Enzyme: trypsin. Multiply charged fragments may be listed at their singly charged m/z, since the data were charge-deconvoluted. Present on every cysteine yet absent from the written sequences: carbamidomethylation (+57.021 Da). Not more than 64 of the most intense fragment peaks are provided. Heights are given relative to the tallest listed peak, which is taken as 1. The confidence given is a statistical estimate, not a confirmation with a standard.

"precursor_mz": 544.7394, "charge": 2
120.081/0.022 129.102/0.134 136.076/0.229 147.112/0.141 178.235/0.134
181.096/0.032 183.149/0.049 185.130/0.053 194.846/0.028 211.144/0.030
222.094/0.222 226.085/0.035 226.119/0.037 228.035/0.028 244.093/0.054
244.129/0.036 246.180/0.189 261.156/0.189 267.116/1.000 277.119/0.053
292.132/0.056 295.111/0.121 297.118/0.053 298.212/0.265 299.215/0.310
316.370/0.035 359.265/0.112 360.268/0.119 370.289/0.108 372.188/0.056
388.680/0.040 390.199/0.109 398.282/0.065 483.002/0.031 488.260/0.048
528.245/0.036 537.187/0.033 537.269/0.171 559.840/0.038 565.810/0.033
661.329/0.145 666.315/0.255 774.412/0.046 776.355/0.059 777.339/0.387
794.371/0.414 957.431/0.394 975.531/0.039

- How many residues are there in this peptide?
  8 residues long.

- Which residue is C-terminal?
  Lysine, symbol K.

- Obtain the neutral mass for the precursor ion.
  Result 1087.464 Da; calc: (m/z − 1.00728) × 2.

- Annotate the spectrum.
  y1 +K 147.112 | y2 +N 261.156 | y3 +E 390.199 | y4 +F 537.269 | y5 +E 666.315 | y6 +Q 794.371 | y7 +Y 957.431 | b2 +MY 295.111 | y1-H2O 129.102 | y2-NH3 244.129 | y3-H2O 372.188 | y6-H2O 776.355 | y6-NH3 777.339 | y6-H2O 2+ 388.680 | a2 267.116 | internal EN-H2O 226.085 | internal EN 244.093 | internal EF 277.119 | internal YQ 292.132 | immonium F 120.081 | immonium Y 136.076

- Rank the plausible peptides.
  1. MYQEFENK (99%)